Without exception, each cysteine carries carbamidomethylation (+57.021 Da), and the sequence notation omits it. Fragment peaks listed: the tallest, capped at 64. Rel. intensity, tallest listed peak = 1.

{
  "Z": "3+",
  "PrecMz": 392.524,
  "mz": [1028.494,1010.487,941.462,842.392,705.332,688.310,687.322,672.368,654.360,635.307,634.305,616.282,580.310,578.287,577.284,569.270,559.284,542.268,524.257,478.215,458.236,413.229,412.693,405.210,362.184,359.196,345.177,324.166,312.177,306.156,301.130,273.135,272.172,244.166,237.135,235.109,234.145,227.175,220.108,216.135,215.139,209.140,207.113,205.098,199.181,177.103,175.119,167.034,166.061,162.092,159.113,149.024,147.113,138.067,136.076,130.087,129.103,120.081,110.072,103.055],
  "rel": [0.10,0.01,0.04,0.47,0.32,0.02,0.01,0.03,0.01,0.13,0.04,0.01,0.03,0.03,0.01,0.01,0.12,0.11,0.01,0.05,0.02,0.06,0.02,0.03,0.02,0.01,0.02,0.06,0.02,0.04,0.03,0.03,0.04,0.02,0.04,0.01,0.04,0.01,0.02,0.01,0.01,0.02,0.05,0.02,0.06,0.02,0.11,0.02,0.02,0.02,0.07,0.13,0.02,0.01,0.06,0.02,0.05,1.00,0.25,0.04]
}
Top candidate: FSVHYETHR - 99%
Theoretical neutral mass: 1174.5520 Da; Explained intensity: 71%; Bond coverage: 8 of 8; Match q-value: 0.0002; Observed mass: 1174.550 Da
Identified fragments: {"immonium H": 110.072, "immonium F": 120.081, "immonium Y": 136.076, "y1": 175.119, "y3++": 207.113, "int VH-CO": 209.140, "b2": 235.109, "int VH": 237.135, "int HY-CO": 273.135, "int HY": 301.130, "int SVH-H2O": 306.156, "y2": 312.177, "int SVH": 324.166, "y6-H2O++": 412.693, "y3": 413.229, "y4-H2O": 524.257, "y4": 542.268, "b5-H2O": 616.282, "b5": 634.305, "y5-H2O": 687.322, "y5-NH3": 688.310, "y5": 705.332, "y6": 842.392, "y7": 941.462, "y8-H2O": 1010.487, "y8": 1028.494}

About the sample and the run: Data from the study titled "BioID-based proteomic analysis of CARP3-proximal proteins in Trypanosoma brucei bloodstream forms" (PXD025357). Organism(s): Trypanosoma brucei. Conditions of this sample: material: cells; time: bloodstream form. The digesting enzyme was trypsin. Spectra were acquired on Q Exactive. The software merged each recognised isotope cluster into one peak at charge 1.